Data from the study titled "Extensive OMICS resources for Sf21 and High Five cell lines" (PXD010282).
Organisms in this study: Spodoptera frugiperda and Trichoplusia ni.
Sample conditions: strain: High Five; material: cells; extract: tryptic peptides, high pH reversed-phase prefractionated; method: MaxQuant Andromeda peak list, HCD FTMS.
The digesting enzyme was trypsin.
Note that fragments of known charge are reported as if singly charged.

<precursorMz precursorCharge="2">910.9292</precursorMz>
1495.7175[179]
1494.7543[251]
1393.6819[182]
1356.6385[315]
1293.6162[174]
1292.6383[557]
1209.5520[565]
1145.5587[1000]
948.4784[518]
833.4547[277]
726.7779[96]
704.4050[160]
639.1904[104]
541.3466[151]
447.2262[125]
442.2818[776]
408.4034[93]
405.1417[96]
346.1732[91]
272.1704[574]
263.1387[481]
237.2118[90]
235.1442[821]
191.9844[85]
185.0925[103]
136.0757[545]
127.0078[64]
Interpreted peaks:
ion	m/z
y2	272.1704
y4	442.2818
y5	541.3466
y6	704.4050
y7	833.4547
y8	948.4784
y10	1209.5520
y11	1356.6385
b2	263.1387
y10-CH4SO	1145.5587
y12-CH4SO	1393.6819
b3-H2O	346.1732
b4-H2O	447.2262
a2	235.1442
imm. Y	136.0757
Best match: YVTTFNM[Oxidation]DEYVGLPR [near certain]
Modified residues: oxidation on M7
Calculated mass: 1819.8451 Da
Precursor error: -0.7 ppm
Order not shown by the fragments: Y1-V2, N6-M7, G12-L13, P14-R15